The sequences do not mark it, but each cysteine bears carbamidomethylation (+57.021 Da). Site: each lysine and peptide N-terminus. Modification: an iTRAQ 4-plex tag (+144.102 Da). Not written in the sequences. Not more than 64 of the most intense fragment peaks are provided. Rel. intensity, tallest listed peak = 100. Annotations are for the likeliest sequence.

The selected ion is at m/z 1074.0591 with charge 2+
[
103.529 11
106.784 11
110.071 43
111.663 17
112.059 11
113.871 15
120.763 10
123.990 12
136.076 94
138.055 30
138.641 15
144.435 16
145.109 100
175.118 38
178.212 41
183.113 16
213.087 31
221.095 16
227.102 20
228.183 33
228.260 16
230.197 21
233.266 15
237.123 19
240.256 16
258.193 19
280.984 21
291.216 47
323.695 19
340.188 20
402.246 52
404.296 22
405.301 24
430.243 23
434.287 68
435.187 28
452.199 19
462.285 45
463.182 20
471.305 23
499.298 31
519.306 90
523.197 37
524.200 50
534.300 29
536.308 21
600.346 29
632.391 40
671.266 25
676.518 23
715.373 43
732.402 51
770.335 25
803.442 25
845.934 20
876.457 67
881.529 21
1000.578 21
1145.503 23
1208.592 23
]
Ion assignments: y3 at 534.300 | y5 at 732.402 | y6 at 803.442 | b1 at 258.193 | b3 at 462.285 | b4 at 519.306 | b5 at 632.391 | b7 at 876.457 | y5-NH3 at 715.373 | a1 at 230.197 | a3 at 434.287 | internal EPL at 340.188 | internal PTK at 471.305 | internal PTKE at 600.346 | cleaved tag at 145.109
Suggested sequence: LGFGLEDEPLEAPTKEN
Estimated confidence: 99%
Modified residues: only the fixed ones; Chemical formula: C90[13C]6H151N21[15N]2O32; Calculated mass: 2146.1037 Da; From protein: Erlin-2 (Erlin2, Q8BFZ9); Organism: Mus musculus; Precursor neutral mass: 2146.104 Da; Order taken from the database: G2-F3, E6-D7, E8-E11, P13-T14, K15-N17

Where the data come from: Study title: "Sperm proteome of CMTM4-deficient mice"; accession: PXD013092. The origin of the sample is Mus musculus. Recorded for this sample: material: sperm; itraq mix: Cmtm4 knockout and wild type. Protein cleavage by trypsin. Instrument = Q Exactive.